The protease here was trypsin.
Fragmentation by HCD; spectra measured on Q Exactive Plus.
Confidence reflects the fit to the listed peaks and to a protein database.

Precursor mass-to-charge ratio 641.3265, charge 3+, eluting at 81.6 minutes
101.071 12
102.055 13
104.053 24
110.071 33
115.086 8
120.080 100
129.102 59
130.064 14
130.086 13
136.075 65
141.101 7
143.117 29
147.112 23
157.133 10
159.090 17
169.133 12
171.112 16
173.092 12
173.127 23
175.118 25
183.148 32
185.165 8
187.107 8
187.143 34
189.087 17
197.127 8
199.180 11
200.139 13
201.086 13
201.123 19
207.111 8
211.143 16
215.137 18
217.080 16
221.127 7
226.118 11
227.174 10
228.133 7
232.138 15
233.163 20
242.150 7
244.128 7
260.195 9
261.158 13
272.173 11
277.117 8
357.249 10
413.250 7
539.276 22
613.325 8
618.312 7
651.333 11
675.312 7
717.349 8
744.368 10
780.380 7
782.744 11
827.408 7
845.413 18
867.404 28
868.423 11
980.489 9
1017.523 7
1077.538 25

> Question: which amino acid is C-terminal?
Leucine or isoleucine, L/I.

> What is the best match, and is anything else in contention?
{"GLK[+114.0429]EAMTPLSEFEDKL": "almost certain, 99%"}

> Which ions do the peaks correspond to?
imm E: 102.055
imm M: 104.053
imm F: 120.080
a2+: 143.117
b2+: 171.112
y2+: 260.195
b3+: 413.250
y9++: 539.276
b5+: 613.325
y5+: 651.333
b6+: 744.368
y6+: 780.380
b7-H2O+: 827.408
b7+: 845.413
y7+: 867.404
y8+: 980.489
y9+: 1077.538

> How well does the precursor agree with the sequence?
Calculation gives m/z 641.3240, hence an error of +3.8 ppm.

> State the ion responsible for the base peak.
m/z 120.080 is due to imm F, that is, the immonium ion of phenylalanine.

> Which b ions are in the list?
b2, b3, b5, b6 and b7.

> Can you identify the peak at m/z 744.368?
Ion b6+ is the peak at m/z 744.368: the first 6 residues (GLKEAM), charge 1+.